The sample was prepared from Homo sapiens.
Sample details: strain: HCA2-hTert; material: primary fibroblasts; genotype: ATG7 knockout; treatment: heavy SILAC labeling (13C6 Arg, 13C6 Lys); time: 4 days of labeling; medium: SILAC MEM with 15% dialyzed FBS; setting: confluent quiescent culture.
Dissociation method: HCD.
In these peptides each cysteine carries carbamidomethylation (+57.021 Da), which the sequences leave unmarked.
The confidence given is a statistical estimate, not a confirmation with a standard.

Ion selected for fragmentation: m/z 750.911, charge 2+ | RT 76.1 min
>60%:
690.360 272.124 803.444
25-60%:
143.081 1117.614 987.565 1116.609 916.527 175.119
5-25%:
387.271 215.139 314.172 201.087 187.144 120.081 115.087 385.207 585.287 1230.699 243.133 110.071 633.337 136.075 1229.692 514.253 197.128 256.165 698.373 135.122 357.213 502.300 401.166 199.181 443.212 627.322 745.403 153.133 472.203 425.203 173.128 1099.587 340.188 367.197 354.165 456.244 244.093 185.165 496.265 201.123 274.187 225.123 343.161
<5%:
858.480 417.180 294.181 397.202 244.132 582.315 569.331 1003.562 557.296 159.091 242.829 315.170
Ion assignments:
y(1) +R 175.119
y(2) +V 274.187
y(3) +L 387.271
y(4) +D 502.300
y(5) +M 633.337
y(6) +G 690.360
y(7) +L 803.444
y(8) +L 916.527
y(9) +A 987.565
y(10) +E 1116.609
y(11) +I 1229.692
b(2) +AA 143.081
b(3) +E 272.124
b(4) +I 385.207
b(5) +E 514.253
b(6) +A 585.287
b(7) +L 698.373
y(10)-NH3 1099.587
b(4)-H2O 367.197
a(2) 115.087
a(3) 244.132
a(4) 357.213
a(6) 557.296
internal AE 201.087
internal EI-CO 215.139
internal EI-H2O 225.123
internal EI 243.133
internal AEI 314.172
internal LGMD 417.180
internal AEIE 443.212
y(10) iso1 1117.614
y(11) iso1 1230.699
Peptide matches:
1. AAEIEALLGMDLVR (confidence 99%)
Theoretical neutral mass: 1499.8018 Da
Intensity explained: 76%
Cleavages seen: 12 of 13
Protein match: Secernin-1 (SCRN1, Q12765)
Protein positions: 101-114
Taxon: Homo sapiens